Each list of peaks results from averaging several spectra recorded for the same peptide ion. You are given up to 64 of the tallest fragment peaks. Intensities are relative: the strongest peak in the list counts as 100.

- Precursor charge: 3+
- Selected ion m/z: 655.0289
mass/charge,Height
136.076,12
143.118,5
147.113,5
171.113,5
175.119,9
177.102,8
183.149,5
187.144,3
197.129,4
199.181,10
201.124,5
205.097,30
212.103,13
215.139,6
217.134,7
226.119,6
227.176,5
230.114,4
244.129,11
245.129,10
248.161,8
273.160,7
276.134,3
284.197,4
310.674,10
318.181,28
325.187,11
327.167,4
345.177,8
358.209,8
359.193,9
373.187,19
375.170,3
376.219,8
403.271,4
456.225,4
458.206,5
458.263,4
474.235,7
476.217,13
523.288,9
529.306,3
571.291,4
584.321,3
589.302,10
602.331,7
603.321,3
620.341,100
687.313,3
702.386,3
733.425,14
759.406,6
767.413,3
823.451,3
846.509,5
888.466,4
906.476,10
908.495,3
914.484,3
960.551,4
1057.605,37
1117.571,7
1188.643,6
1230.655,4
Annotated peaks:
143.12,int GL-CO
147.11,y1
171.11,int GL
177.10,a2
187.14,int LT-CO
197.13,int LT-H2O
199.18,int LL-CO
205.10,b2
212.10,int PN
215.14,int LT
217.13,int PF-CO
227.18,int LL
230.11,int QT
244.13,int DK
245.13,int PF
248.16,y2
276.13,int FQ
284.20,int GLL
310.67,y5++
318.18,b3
325.19,int PNL
327.17,int TDK-H2O
345.18,int TDK
358.21,y3-H2O
359.19,y3-NH3
373.19,int PFQ
375.17,int DKM
376.22,y3
456.23,int MPNL
458.26,int LTDK
474.24,int PFQT
476.22,int TDKM
523.29,y4
529.31,y9++
602.33,y5-H2O
620.34,y5
733.43,y6
823.45,y14++
846.51,y7
888.47,b8-H2O
906.48,b8
960.55,y8
1057.61,y9
1117.57,b10
1188.64,y10
1230.66,b11
Best match: FGLLTDKMPNLLPFQTK
Conf.: very high
Mods: none
Molecular formula: C92H147N21O24S
Calculated mass: 1962.0649 Da
Cleavages seen: 12 of 16
Protein: NAD-dependent malic enzyme (maeA, P26616)
Protein's organism: Escherichia coli

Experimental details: Sample: Escherichia coli. Peptides were fragmented with HCD.